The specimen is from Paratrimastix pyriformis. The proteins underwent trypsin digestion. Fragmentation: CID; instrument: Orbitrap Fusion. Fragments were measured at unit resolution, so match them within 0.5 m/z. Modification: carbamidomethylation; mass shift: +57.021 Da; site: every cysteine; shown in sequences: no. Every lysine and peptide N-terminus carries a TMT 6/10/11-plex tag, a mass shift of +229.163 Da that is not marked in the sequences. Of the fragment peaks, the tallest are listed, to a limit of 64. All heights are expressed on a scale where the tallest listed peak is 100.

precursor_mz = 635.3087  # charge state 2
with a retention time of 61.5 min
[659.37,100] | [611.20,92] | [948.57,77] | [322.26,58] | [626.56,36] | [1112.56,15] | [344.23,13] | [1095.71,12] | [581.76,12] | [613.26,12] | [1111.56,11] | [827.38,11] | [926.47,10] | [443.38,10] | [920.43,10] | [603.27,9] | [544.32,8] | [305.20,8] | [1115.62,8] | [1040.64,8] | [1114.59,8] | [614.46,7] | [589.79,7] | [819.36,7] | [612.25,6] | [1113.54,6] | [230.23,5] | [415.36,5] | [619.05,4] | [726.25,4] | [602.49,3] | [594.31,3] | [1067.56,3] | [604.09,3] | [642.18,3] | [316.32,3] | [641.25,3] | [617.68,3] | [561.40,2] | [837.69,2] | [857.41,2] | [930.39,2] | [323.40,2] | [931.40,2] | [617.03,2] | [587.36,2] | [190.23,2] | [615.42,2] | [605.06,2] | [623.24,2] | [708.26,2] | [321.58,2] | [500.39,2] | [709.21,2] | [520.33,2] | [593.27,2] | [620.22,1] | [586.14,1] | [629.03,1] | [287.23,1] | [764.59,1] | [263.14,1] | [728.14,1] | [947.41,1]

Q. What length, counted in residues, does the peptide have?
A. Peptide length = 8 residues.

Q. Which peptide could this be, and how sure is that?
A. NVTDCEFR (prob. 99%)

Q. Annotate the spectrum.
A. b4 659.37; y4 611.20; b6 948.57; y2 322.26; precursor-H2O++ 626.56; b1 344.23; b7 1095.71; y6 827.38; y7 926.47; b2 443.38; a6 920.43; b3 544.32; y2-NH3 305.20; b5 819.36; y4 M+1 612.25; a2 415.36; y5 726.25; y4-NH3 594.31; a7 1067.56; a1 316.32; b4-H2O 641.25; b6-H2O 930.39

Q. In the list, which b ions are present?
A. b1, b2, b3, b4, b5, b6 and b7.

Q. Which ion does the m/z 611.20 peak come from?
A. m/z 611.20 = y4; the last 4 residues (CEFR), charge 1+.

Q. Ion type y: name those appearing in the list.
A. y2, y4, y5, y6 and y7.

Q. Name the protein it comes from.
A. C-CAP/cofactor C-like domain-containing protein (PAPYR_646, A0ABQ8UW38), residues 132 to 139.